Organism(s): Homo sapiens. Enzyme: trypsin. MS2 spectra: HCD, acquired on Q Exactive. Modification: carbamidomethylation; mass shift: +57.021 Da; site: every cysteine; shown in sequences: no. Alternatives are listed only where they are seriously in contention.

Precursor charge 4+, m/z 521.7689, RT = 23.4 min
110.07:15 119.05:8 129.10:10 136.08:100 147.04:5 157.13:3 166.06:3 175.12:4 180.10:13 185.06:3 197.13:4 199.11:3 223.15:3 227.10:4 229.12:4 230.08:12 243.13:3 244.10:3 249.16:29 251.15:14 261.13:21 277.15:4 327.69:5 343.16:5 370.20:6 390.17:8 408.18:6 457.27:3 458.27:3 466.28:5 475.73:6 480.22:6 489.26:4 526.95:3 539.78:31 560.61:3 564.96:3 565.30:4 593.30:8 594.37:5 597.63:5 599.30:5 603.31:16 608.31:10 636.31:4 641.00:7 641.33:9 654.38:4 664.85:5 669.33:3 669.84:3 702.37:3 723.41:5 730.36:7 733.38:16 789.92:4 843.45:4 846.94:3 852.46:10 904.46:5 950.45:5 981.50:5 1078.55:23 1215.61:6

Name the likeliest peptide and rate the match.
#1 YLDNIHLHPEEEKYRK [confident]

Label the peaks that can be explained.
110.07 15 imm. H
119.05 8 unassigned
129.10 10 y1-18
136.08 100 imm. Y
147.04 5 unassigned
157.13 3 unassigned
166.06 3 unassigned
175.12 4 unassigned
180.10 13 unassigned
185.06 3 unassigned
197.13 4 unassigned
199.11 3 internal PE-28
223.15 3 internal IH-28
227.10 4 internal PE
229.12 4 internal LD
230.08 12 internal DN
243.13 3 unassigned
244.10 3 unassigned
249.16 29 a2
251.15 14 internal IH
261.13 21 unassigned
277.15 4 b2
327.69 5 unassigned
343.16 5 internal LDN
370.20 6 unassigned
390.17 8 unassigned
408.18 6 unassigned
457.27 3 unassigned
458.27 3 unassigned
466.28 5 y3
475.73 6 unassigned
480.22 6 internal DNIH
489.26 4 y11^3
526.95 3 y12^3
539.78 31 y8^2
560.61 3 unassigned
564.96 3 y13^3
565.30 4 y13^3 M+1
593.30 8 unassigned
594.37 5 y4
597.63 5 unassigned
599.30 5 y9-18^2
603.31 16 y14^3
608.31 10 y9^2
636.31 4 unassigned
641.00 7 y15^3
641.33 9 y15^3 M+1
654.38 4 unassigned
664.85 5 y10^2
669.33 3 unassigned
669.84 3 unassigned
702.37 3 unassigned
723.41 5 y5
730.36 7 unassigned
733.38 16 y11^2
789.92 4 y12^2
843.45 4 unassigned
846.94 3 y13^2
852.46 10 y6
904.46 5 y14^2
950.45 5 unassigned
981.50 5 y7
1078.55 23 y8
1215.61 6 y9